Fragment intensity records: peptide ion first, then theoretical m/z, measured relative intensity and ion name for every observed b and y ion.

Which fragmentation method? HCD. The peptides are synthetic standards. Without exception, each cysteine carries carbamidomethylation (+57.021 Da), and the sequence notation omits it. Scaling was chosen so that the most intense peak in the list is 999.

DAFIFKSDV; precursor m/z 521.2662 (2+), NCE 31
118.086	120	y1
187.071	340	b2
233.113	30	y2
320.145	30	y3
334.140	350	b3
354.700	20	y6^2
428.234	40	y7^2
447.224	30	b4
448.240	380	y4
595.309	999	y5
708.393	480	y6
809.419	20	b7
855.461	160	y7
924.446	40	b8

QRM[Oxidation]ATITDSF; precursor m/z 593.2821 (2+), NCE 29
166.086	724	y1
253.118	999	y2
285.167	50	b2
302.647	125	b5^2
359.189	137	b6^2
368.145	100	y3
409.713	187	b7^2
432.202	25	b3
467.227	412	b8^2
469.193	137	y4
503.239	137	b4
510.743	287	b9^2
604.287	400	b5
683.325	25	y6
717.371	949	b6
818.419	450	b7
933.446	662	b8
1020.478	250	b9

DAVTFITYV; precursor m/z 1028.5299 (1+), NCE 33
187.071	721	b2
281.150	333	y2
286.140	943	b3
387.187	999	b4
534.256	416	b5
647.340	111	b6
748.388	55	b7

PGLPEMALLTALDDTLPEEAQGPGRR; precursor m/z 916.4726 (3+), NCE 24
155.081	448	b2
268.166	689	b3
365.218	34	b4
494.261	69	b5
548.778	34	y10^2
625.301	103	b6
655.844	138	y12^2
696.339	103	b7
713.358	103	y13^2
770.871	69	y14^2
809.423	103	b8
827.413	620	y15^2
862.932	138	y16^2
913.456	379	y17^2
922.507	69	b9
969.998	276	y18^2
1026.540	207	y19^2
1062.058	207	y20^2
1127.578	138	y21^2
1192.100	69	y22^2
1240.626	999	y23^2
1325.679	34	y25^2

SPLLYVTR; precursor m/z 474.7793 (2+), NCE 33
175.119	160	y1
185.092	390	b2
276.167	60	y2
298.176	370	b3
375.235	190	y3
411.260	60	b4
431.263	190	y7^2
538.298	999	y4
651.382	929	y5
764.466	619	y6
774.440	10	b7
861.519	30	y7

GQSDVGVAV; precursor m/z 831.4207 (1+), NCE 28
186.087	290	b2
189.123	120	y2
273.119	130	b3
288.192	30	y3
345.213	60	y4
388.146	470	b4
444.282	130	y5
487.215	619	b5
544.236	430	b6
559.309	20	y6
643.305	999	b7
646.341	40	y7
714.342	390	b8

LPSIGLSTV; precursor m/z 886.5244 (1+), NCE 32
211.144	240	b2
298.176	592	b3
306.166	130	y3
411.260	537	b4
468.282	999	b5
476.271	55	y5
581.366	629	b6
769.445	37	b8
773.440	74	y8

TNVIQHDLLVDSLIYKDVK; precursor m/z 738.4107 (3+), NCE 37
147.113	310	y1
216.098	999	b2
246.181	490	y2
315.166	420	b3
361.208	230	y3
383.229	60	y6^2
404.701	70	b7^2
428.250	60	b4
461.243	50	b8^2
483.287	30	y8^2
489.303	220	y4
517.785	40	b9^2
556.309	30	b5
567.319	10	b10^2
624.833	20	b11^2
652.366	420	y5
668.349	20	b12^2
693.368	110	b6
765.451	270	y6
808.395	270	b7
829.462	40	y14^2
878.535	70	y7
893.491	80	y15^2
921.479	360	b8
965.567	120	y8
1034.563	240	b9
1080.594	180	y9
1133.631	40	b10
1179.662	100	y10
1248.658	40	b11
1292.746	40	y11
1335.690	30	b12
1405.830	20	y12

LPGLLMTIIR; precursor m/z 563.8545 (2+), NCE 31
175.119	60	y1
211.144	70	b2
268.166	330	b3
288.203	30	y2
381.250	160	b4
401.287	30	y3
494.334	20	b5
502.335	180	y4
507.312	999	y9^2
633.375	420	y5
726.422	10	b7
746.459	480	y6
859.543	130	y7
916.565	599	y8
1013.618	170	y9

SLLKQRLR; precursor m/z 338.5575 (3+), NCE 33
175.119	180	y1
201.123	50	b2
286.685	50	y4^2
288.203	60	y2
350.732	350	y5^2
407.275	999	y6^2
444.304	20	y3
463.817	140	y7^2
572.363	50	y4
700.458	20	y5

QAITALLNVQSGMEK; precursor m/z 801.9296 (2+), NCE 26
147.113	110	y1
200.103	390	b2
276.155	80	y2
313.187	549	b3
407.196	30	y3
414.235	120	b4
464.217	100	y4
485.272	220	b5
551.249	260	y5
559.797	30	y10^2
598.356	200	b6
645.840	60	y12^2
679.308	270	y6
702.382	20	y13^2
711.440	80	b7
778.376	280	y7
892.419	979	y8
1005.503	999	y9
1118.587	739	y10
1189.625	440	y11
1290.672	829	y12
1403.756	220	y13

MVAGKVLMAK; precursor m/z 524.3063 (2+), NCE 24
147.113	130	y1
218.150	80	y2
231.116	400	b2
302.153	80	b3
349.190	50	y3
409.252	509	y8^2
458.786	200	y9^2
462.274	50	y4
487.270	10	b5
561.343	80	y5
689.438	40	y6
699.422	40	b7
746.459	200	y7
817.496	999	y8
830.463	60	b8
901.500	60	b9
916.565	120	y9

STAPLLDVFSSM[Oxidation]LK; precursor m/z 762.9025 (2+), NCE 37
147.113	195	y1
189.087	292	b2
260.124	97	b3
260.197	244	y2
357.177	268	b4
407.232	317	y3
470.261	97	b5
494.264	463	y4
581.296	731	y5
633.344	146	y11^2
698.372	24	b7
728.365	950	y6
827.433	560	y7
942.460	999	y8
1055.544	975	y9
1168.628	292	y10
1265.681	219	y11

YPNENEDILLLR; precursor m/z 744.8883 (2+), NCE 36
175.119	380	y1
261.123	200	b2
288.203	230	y2
375.166	80	b3
401.287	340	y3
504.209	40	b4
514.371	430	y4
627.455	779	y5
663.357	250	y11^2
742.482	539	y6
862.321	30	b7
871.525	410	y7
975.405	10	b8
985.568	779	y8
1114.610	649	y9
1228.653	999	y10
1325.706	130	y11